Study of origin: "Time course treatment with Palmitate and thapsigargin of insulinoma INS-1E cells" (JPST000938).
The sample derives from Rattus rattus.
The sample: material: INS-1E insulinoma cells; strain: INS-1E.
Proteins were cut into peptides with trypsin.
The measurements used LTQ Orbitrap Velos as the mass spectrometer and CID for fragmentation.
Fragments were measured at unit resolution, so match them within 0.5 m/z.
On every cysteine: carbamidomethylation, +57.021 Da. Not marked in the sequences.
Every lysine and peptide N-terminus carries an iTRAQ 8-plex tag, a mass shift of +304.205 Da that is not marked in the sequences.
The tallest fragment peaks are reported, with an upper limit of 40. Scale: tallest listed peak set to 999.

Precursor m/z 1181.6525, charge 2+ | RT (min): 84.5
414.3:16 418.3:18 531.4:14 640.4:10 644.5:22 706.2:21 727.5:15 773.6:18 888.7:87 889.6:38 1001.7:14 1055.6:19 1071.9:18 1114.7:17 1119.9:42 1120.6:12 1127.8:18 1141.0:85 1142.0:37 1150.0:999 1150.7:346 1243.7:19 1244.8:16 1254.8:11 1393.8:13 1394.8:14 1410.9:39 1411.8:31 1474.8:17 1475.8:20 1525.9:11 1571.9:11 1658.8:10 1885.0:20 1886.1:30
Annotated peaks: 418.3 (b1 +I); 644.5 (b3 +II); 888.7 (b5 +ED); 1114.7 (b7 +LL); 889.6 (b5 isotope)
Peptide call: IIIEDLLEATRSPEVGM[Oxidation]R [90%]
Modifications: oxidation on M17
Chemical formula: C95[13C]7H176N27[15N]O33S
Monoisotopic mass: 2361.2881 Da
Precursor error: +1.0 ppm
Share of listed intensity explained: 9%
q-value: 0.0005
Order not fixed by the main ion series: E4-D5, E8-R18